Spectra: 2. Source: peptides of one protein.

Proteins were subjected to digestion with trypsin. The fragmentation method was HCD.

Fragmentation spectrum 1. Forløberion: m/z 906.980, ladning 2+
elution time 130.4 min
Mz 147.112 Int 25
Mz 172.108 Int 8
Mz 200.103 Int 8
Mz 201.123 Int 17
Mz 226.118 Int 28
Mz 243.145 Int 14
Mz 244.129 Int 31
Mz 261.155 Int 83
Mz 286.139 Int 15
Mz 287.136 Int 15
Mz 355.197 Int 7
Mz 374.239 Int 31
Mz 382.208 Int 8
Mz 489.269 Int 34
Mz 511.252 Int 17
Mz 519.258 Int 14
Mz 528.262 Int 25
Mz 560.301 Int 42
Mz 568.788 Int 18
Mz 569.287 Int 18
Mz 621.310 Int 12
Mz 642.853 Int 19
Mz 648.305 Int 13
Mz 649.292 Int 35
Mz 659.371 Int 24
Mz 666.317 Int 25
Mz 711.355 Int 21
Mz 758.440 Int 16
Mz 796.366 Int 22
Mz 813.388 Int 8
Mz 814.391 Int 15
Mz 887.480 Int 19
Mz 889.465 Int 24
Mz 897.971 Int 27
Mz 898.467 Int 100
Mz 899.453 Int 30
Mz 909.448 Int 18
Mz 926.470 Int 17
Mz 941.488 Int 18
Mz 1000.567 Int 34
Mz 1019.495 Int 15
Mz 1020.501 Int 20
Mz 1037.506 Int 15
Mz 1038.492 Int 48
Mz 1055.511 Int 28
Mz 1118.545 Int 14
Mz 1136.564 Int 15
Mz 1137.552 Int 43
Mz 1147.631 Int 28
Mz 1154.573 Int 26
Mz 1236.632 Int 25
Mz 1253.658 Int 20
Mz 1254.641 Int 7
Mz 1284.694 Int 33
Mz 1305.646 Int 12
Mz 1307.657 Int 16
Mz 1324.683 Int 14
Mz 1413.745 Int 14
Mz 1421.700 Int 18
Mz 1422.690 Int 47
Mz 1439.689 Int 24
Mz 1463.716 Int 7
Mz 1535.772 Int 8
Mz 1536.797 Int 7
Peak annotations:
- y1 +K, 147.11
- y2 +N, 261.16
- y3 +I, 374.24
- y4 +D, 489.27
- y5 +A, 560.30
- y6 +V, 659.37
- y7 +V, 758.44
- y8 +E, 887.48
- y9 +L, 1000.57
- y10 +F, 1147.63
- y11 +H, 1284.69
- y11 2+, 642.85
- y12 +E, 1413.75
- b2 +QA, 200.10
- b3 +S, 287.14
- b6 +LEH, 666.32
- b7 +F, 813.39
- b8 +L, 926.47
- b9 +E, 1055.51
- b9 2+, 528.26
- b10 +V, 1154.57
- b11 +V, 1253.66
- b12 +A, 1324.68
- y2-H2O, 243.15
- y2-NH3, 244.13
- b4-H2O, 382.21
- b5-H2O, 511.25
- b6-H2O, 648.31
- b6-NH3, 649.29
- b7-NH3, 796.37
- b8-NH3, 909.45
- b9-H2O, 1037.51
- b9-NH3, 1038.49
- b9-H2O 2+, 519.26
- b10-H2O, 1136.56
- b10-NH3, 1137.55
- b10-H2O 2+, 568.79
- b10-NH3 2+, 569.29
- b11-NH3, 1236.63
- b12-NH3, 1307.66
- b13-H2O, 1421.70
- b13-NH3, 1422.69
- b13-H2O 2+, 711.36
- b14-NH3, 1535.77
- a2, 172.11
- parent-H2O 2+, 897.97
- parent-NH3 2+, 898.47
- internal-SL, 201.12
- internal-VAD, 286.14
Candidate: QASLEHFLEVVADINK [99%]

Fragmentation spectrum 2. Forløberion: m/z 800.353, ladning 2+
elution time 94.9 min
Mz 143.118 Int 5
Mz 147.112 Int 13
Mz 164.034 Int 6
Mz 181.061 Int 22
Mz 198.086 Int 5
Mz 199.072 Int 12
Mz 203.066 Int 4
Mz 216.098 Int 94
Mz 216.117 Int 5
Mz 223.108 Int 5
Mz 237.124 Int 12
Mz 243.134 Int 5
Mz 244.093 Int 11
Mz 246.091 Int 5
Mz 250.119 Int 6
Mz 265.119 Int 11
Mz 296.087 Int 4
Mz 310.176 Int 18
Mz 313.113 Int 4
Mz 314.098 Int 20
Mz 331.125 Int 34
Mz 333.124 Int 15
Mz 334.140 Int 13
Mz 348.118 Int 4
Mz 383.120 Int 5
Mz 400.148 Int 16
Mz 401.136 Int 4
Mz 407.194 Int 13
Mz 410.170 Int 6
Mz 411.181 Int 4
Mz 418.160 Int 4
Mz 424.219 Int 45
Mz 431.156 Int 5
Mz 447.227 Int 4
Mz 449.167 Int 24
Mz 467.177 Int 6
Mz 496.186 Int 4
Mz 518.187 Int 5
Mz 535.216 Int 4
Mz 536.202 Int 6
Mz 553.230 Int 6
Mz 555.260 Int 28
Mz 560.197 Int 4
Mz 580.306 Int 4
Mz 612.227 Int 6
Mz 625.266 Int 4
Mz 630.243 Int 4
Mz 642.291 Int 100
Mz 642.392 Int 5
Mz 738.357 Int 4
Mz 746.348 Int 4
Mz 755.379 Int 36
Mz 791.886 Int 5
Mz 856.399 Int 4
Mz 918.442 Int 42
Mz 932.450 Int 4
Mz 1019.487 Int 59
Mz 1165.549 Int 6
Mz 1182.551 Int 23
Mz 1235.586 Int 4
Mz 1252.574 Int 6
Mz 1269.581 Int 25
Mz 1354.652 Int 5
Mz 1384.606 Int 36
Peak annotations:
- y1 +K, 147.11
- y2 +Y, 310.18
- y3 +N, 424.22
- y4 +M, 555.26
- y5 +S, 642.29
- y6 +I, 755.38
- y7 +Y, 918.44
- y8 +T, 1019.49
- y9 +Y, 1182.55
- y10 +S, 1269.58
- y11 +D, 1384.61
- b2 +SQ, 216.10
- b3 +D, 331.13
- b4 +S, 418.16
- y3-NH3, 407.19
- y5-NH3, 625.27
- b2-H2O, 198.09
- b2-NH3, 199.07
- b3-H2O, 313.11
- b3-NH3, 314.10
- b4-H2O, 400.15
- internal-DS, 203.07
- internal-YT-CO, 237.12
- internal-QD, 244.09
- internal-MN, 246.09
- internal-YT, 265.12
- internal-SMN, 333.12
- internal-DSYT, 467.18
- internal-SMNY, 496.19
Candidate: SQDSYTYISMNYK [99%]

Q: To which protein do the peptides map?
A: Uncharacterized protein (B9G79_07430, A0A1Z3N7I6, Bdellovibrio bacteriovorus).

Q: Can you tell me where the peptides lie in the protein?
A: SQDSYTYISMNYK (64-76), QASLEHFLEVVADINK (207-222).

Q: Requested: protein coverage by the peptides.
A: They cover 29 of 306 residues (9%).